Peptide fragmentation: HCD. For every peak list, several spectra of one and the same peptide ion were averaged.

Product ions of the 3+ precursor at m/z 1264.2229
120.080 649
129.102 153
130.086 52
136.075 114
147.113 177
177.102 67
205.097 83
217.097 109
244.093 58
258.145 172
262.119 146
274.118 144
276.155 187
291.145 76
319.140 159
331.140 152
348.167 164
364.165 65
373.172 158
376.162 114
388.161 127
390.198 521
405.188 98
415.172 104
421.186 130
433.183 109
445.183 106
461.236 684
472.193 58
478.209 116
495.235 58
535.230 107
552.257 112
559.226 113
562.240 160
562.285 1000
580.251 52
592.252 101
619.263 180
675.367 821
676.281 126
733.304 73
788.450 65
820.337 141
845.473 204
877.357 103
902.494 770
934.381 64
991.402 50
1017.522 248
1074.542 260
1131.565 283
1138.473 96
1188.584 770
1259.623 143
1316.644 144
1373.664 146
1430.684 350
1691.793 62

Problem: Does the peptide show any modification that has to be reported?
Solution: No, none.

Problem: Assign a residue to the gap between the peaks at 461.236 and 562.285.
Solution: A gap of 101.049 fits threonine (T), residue mass 101.048.

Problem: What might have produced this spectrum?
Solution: GGFGGGFGGGSGGGFGGGYGSGFGGFGGFGGGAGGGDGGILTANEK
Reliability: 0.99

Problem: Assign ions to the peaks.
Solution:
m/z 120.080: immonium F
m/z 129.102: y1-H2O
m/z 130.086: y1-NH3
m/z 136.075: immonium Y
m/z 147.113: y1
m/z 177.102: int(GF-CO)
m/z 205.097: int(GF)
m/z 244.093: int(NE)
m/z 258.145: y2-H2O
m/z 262.119: b3
m/z 276.155: y2
m/z 291.145: a4
m/z 319.140: b4
m/z 348.167: a5
m/z 373.172: y3-NH3
m/z 376.162: b5
m/z 390.198: y3
m/z 405.188: a6
m/z 415.172: b6-H2O
m/z 433.183: b6
m/z 461.236: y4
m/z 552.257: a7
m/z 562.240: b7-H2O
m/z 562.285: y5
m/z 580.251: b7
m/z 619.263: b8-H2O
m/z 675.367: y6
m/z 676.281: b9-H2O
m/z 733.304: b10-H2O
m/z 788.450: y7
m/z 820.337: b11-H2O
m/z 845.473: y8
m/z 877.357: b12-H2O
m/z 902.494: y9
m/z 934.381: b13-H2O
m/z 991.402: b14-H2O
m/z 1017.522: y10
m/z 1074.542: y11
m/z 1131.565: y12
m/z 1138.473: b15-H2O
m/z 1188.584: y13
m/z 1259.623: y14
m/z 1316.644: y15
m/z 1373.664: y16
m/z 1430.684: y17
m/z 1691.793: y20

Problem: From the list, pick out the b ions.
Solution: b3, b4, b5, b6 and b7.

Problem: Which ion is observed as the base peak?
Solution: The peak at m/z 562.285 belongs to y5, i.e. the last 5 residues (TANEK), charge 1+.

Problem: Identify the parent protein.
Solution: Keratin, type I cytoskeletal 9 (KRT9, P35527), residues 109 to 154.

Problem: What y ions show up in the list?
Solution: y1, y2, y3, y4, y5, y6, y7, y8, y9, y10, y11, y12, y13, y14, y15, y16, y17 and y20.